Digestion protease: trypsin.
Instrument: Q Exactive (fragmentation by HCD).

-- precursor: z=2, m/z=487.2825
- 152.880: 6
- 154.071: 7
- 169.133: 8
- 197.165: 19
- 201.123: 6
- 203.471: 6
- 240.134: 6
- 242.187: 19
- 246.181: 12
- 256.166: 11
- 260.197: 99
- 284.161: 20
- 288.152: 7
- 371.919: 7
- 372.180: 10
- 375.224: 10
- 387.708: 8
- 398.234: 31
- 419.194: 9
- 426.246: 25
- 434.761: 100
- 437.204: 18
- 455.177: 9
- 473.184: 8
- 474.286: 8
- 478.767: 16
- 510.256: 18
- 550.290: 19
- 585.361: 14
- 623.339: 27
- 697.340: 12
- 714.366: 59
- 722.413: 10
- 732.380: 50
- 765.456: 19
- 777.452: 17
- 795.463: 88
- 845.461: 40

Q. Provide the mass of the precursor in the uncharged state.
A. Evaluating 2 × (m/z − 1.00728) gives 972.550 Da.

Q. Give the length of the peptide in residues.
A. Its length is 8 residues.

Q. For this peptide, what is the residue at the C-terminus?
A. Lysine (K).

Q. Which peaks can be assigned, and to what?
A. y_2 at 260.197 | y_3 at 375.224 | y_6 at 732.380 | y_7 at 845.461 | b_2 at 242.187 | b_6 at 714.366 | b_6-NH3 at 697.340 | precursor-NH3++ at 478.767 | internal EEVD at 473.184

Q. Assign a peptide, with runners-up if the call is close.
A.
1. KIEEVDLK (99%)